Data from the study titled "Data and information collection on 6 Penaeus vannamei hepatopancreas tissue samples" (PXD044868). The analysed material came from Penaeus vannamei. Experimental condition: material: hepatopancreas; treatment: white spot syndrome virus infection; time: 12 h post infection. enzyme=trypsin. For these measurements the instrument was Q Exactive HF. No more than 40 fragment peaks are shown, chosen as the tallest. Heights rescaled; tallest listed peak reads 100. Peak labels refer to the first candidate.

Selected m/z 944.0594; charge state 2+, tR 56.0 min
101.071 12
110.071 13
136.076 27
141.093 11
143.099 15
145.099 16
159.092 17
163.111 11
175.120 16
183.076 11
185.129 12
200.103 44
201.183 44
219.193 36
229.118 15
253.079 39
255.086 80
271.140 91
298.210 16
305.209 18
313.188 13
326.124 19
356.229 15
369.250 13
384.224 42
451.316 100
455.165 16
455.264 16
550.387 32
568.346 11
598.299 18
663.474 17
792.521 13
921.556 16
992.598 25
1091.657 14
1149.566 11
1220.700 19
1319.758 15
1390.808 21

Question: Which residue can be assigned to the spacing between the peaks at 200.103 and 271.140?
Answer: The step is 71.037; alanine (A) has residue mass 71.037 and matches it.

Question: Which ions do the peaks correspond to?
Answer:
  101.071 Q immonium
  183.076 b2-NH3
  185.129 int AL
  200.103 b2
  229.118 int VE
  271.140 b3
  298.210 int ALI
  313.188 int QAL
  356.229 a4
  369.250 int ALIA
  384.224 b4
  451.316 y1
  550.387 y2
  568.346 b6
  663.474 y3
  792.521 y4
  921.556 y5
  992.598 y6
  1091.657 y7
  1220.700 y8
  1319.758 y9
  1390.808 y10

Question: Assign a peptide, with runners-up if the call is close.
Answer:
  AQALIAVEVAEELVK[iTRAQ8plex] (almost certain)

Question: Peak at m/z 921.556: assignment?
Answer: m/z 921.556 = y5; the last 5 residues (EELVK), charge 1+.

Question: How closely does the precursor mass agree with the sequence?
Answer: The deviation from the calculated m/z of 944.0588 is +0.6 ppm.

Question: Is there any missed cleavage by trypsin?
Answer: The peptide contains none.

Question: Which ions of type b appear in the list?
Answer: b2, b3, b4 and b6.